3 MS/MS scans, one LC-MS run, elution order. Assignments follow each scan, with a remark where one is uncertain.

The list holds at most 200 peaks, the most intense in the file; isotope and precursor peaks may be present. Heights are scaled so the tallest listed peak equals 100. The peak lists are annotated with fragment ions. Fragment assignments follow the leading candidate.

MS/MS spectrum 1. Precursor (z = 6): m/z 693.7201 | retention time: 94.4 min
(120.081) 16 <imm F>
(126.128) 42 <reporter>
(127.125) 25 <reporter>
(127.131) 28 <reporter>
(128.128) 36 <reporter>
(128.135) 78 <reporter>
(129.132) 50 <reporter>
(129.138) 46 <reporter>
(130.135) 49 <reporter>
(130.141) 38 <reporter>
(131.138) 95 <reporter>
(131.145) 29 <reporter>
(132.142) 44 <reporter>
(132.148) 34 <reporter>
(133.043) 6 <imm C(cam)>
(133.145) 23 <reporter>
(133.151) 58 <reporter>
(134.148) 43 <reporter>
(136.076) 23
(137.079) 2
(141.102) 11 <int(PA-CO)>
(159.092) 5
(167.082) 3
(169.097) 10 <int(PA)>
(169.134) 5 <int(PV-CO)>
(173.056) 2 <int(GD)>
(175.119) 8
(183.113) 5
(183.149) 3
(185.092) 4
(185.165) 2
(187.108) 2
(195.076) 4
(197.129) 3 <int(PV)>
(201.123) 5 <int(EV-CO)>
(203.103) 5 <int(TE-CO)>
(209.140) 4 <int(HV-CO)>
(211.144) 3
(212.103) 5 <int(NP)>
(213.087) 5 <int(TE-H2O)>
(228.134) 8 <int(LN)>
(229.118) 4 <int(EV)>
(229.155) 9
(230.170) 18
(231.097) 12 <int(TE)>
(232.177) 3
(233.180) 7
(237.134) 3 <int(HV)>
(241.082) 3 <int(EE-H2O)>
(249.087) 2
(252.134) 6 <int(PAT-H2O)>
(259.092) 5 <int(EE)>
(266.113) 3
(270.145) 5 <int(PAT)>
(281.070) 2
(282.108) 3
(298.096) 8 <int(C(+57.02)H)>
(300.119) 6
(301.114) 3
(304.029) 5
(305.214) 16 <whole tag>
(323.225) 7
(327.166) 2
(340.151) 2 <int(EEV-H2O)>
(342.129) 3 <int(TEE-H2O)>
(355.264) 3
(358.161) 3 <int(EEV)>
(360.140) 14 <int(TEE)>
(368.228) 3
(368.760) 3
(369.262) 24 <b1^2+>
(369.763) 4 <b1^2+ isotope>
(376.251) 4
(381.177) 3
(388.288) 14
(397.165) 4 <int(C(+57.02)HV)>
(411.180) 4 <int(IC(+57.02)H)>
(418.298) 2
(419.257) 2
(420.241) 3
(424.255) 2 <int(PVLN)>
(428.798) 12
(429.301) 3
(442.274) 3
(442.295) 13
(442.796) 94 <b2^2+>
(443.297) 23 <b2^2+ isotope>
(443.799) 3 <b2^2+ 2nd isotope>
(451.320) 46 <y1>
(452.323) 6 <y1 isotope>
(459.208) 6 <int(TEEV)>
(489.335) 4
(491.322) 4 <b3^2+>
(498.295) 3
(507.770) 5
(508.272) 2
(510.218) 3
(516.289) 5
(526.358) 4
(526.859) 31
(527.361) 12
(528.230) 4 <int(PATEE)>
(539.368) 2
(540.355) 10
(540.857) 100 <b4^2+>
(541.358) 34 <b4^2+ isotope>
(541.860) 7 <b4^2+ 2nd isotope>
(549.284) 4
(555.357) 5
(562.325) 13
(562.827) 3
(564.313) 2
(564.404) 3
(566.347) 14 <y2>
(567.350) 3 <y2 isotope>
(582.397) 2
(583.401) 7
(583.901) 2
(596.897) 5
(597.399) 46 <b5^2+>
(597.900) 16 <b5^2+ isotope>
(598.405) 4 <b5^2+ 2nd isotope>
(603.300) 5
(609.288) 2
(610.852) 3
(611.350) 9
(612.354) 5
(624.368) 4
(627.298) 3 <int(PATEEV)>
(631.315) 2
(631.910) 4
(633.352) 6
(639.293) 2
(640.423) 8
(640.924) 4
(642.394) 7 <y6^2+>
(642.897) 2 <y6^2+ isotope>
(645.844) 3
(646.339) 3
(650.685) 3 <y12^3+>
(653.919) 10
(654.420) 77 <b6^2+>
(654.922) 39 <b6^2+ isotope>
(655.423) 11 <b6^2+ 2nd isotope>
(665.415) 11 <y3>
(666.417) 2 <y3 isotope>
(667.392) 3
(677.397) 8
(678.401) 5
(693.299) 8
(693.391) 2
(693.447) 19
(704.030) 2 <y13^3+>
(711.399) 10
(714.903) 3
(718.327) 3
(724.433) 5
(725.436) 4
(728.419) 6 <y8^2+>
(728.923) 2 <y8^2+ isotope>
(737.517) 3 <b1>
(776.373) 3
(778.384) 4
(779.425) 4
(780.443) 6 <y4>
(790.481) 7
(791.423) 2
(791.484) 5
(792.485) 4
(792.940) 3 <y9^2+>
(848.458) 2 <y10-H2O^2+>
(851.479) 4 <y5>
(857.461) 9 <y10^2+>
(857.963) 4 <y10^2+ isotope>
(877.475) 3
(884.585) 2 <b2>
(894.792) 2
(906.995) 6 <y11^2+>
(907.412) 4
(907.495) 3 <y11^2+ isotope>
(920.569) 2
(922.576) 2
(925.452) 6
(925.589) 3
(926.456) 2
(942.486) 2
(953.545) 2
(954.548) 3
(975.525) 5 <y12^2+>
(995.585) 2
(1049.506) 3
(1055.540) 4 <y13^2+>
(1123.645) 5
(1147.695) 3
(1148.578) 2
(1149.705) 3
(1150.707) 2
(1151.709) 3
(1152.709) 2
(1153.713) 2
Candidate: (+304.21)-K(+304.21)FPVLNPATEEVIC(+57.02)HVEEGDK(+304.21)ADVDK(+304.21) selected as M+1 (0.75) or (+304.21)-K(+304.21)FPVINPATEEVIC(+57.02)HVEEGDK(+304.21)ADVDK(+304.21) selected as M+1 (0.25)
I/L variants: identical fragment masses.

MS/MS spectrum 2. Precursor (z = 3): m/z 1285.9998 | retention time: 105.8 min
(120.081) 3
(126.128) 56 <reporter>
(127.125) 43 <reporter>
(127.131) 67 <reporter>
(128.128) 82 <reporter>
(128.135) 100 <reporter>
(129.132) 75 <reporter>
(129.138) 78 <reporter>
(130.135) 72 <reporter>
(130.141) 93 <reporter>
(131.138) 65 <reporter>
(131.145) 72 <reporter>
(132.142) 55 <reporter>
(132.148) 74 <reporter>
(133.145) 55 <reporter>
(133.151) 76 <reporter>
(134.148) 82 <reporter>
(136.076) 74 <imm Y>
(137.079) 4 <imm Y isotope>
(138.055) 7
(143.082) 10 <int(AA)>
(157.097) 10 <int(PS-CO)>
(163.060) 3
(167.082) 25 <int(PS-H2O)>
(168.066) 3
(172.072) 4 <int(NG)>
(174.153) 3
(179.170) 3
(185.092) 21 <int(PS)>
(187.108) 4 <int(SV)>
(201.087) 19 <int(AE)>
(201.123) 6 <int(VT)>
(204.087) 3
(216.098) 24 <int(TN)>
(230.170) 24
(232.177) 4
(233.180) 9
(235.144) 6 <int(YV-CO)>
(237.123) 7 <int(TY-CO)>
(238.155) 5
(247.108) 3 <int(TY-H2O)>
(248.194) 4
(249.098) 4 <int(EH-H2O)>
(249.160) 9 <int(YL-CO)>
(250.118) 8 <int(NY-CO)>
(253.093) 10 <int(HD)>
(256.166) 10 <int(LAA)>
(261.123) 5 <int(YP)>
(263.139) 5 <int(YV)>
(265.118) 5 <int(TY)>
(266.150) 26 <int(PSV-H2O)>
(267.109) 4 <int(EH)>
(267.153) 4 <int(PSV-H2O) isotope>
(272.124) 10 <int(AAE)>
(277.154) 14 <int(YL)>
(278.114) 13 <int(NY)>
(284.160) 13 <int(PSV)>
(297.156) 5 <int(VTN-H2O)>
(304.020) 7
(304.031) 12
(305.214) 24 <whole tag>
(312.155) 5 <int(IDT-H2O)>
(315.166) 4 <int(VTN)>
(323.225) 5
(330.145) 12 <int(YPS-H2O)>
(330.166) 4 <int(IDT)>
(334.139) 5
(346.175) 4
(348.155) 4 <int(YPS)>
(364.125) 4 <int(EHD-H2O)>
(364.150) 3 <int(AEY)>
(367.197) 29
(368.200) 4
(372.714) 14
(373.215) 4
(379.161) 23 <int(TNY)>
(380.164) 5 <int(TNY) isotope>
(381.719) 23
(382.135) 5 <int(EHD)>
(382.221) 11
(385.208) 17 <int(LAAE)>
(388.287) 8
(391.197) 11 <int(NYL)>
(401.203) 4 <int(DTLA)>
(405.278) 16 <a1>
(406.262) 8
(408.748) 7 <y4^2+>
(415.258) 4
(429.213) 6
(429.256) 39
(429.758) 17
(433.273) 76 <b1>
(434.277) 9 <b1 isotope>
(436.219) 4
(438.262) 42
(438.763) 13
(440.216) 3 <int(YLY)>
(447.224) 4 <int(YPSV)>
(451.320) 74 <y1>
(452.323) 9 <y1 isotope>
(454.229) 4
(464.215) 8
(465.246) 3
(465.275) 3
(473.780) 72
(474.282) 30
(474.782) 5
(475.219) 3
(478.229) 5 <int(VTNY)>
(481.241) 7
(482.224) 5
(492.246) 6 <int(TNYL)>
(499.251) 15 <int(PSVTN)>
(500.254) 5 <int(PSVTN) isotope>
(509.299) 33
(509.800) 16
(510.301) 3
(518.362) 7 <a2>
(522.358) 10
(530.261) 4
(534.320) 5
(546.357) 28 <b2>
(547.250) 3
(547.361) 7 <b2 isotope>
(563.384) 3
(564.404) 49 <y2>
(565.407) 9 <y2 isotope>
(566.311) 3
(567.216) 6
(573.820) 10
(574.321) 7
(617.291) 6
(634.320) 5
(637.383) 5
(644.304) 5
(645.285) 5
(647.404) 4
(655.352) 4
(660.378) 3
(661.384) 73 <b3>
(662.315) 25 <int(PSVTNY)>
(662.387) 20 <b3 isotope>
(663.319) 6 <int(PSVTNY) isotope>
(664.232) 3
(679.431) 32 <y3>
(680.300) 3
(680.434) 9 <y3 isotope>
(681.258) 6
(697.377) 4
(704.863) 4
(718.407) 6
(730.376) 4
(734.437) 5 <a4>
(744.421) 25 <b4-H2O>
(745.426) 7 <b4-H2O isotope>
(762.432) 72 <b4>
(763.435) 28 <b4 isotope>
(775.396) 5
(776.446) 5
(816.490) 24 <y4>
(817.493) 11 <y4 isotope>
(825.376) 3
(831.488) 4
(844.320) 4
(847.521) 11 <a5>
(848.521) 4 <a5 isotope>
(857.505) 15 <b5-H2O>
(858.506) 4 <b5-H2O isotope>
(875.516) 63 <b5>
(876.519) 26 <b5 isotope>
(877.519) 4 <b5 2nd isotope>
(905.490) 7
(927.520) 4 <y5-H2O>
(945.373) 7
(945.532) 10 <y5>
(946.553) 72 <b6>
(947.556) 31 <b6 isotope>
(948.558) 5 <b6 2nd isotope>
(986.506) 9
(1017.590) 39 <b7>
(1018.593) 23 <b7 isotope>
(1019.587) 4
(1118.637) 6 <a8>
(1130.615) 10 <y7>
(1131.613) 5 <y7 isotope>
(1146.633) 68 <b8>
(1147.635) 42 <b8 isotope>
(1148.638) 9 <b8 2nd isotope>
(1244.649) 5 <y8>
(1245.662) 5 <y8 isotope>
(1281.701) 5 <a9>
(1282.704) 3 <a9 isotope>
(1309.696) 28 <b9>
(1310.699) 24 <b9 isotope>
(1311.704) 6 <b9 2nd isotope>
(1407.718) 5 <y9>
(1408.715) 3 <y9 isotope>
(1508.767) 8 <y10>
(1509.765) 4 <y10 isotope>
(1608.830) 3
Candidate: (+304.21)-QIDTLAAEYPSVTNYLYVTYNGQEHDIK(+304.21) selected as M+2 (0.98)
PTMs: a TMTpro tag on the N-terminus and a TMTpro tag on K28
Elemental formula: C162[13C]14H267N37[15N]4O55
Theoretical neutral mass: 3852.9707 Da
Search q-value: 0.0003

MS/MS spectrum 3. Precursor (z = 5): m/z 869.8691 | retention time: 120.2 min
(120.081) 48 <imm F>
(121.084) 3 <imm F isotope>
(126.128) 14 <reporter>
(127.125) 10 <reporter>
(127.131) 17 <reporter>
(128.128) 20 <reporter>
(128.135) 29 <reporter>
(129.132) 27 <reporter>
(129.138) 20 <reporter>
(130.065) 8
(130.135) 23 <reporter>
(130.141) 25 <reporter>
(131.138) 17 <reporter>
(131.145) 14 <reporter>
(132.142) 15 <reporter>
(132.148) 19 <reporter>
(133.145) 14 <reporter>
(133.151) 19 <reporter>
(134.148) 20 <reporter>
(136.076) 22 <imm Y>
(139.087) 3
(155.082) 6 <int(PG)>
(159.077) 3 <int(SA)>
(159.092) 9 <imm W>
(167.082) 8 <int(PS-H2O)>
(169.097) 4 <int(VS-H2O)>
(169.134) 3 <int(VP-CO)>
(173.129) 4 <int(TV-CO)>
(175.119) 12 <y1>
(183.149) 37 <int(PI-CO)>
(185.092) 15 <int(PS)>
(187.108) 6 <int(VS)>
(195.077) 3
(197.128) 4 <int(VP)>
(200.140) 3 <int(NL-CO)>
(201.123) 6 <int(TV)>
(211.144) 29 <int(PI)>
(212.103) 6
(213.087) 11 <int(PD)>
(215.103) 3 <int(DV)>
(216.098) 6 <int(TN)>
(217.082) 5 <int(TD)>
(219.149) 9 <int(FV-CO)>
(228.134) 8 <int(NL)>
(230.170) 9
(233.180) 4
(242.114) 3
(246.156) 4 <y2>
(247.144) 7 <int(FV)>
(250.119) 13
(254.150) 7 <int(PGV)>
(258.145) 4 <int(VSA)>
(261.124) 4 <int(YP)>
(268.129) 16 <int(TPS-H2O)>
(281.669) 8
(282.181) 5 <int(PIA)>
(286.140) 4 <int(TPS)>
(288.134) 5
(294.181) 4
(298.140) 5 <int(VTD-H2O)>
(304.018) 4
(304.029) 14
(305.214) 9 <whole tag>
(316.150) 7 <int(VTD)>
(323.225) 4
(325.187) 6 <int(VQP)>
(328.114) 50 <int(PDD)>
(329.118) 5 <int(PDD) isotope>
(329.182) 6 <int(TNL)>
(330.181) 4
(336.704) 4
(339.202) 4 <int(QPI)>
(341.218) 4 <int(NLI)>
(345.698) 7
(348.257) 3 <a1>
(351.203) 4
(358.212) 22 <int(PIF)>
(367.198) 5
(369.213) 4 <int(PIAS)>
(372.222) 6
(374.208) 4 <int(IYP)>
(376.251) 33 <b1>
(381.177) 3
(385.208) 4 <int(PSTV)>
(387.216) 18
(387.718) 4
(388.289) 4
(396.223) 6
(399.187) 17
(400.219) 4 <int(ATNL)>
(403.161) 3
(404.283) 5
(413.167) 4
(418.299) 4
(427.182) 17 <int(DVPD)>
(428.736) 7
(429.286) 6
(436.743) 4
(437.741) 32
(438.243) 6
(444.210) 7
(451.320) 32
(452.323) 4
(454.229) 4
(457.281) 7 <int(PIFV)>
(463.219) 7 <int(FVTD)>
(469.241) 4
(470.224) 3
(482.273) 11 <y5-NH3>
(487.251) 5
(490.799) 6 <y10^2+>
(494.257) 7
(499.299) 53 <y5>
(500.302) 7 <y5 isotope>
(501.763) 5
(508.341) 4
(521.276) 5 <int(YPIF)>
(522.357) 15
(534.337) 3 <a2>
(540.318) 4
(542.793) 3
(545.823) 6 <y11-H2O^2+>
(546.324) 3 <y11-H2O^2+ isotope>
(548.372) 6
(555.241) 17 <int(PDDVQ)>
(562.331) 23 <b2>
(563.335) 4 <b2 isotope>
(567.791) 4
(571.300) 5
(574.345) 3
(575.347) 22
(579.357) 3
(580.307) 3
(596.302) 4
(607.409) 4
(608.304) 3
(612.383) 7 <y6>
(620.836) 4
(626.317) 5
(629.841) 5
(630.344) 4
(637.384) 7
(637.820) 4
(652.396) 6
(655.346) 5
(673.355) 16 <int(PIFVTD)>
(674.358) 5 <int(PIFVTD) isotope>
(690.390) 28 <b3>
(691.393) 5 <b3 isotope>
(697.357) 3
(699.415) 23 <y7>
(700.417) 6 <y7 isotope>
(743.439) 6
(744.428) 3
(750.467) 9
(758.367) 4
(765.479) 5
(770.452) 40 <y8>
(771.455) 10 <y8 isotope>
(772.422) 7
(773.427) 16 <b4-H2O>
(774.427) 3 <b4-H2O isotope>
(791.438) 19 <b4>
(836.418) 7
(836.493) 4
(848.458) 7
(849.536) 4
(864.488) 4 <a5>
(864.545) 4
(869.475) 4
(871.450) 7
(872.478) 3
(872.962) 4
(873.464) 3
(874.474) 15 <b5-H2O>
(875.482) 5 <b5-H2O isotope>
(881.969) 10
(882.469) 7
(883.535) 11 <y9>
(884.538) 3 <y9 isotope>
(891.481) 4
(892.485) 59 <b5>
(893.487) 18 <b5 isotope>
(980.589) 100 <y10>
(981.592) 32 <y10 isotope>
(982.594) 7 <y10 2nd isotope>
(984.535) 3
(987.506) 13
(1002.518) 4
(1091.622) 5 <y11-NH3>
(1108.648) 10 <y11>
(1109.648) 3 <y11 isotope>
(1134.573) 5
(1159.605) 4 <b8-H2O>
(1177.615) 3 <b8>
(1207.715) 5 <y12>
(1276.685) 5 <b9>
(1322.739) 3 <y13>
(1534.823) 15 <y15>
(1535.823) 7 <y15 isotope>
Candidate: (+304.21)-AWQTTPSTVSATNLIYPIFVTDVPDDVQPIASLPGVAR selected as M+1 (0.90)
PTMs: a TMTpro tag on the N-terminus
Elemental formula: C192[13C]7H312N46[15N]2O60
Theoretical neutral mass: 4343.3014 Da
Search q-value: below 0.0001

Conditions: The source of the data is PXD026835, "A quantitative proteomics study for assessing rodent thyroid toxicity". The sample derives from Rattus norvegicus. Sample conditions: strain: Wistar (RjHan:WI), male; material: liver; fraction: 2. Protease: trypsin. Mass spectrometer: Q Exactive HF. Fragmentation method: HCD.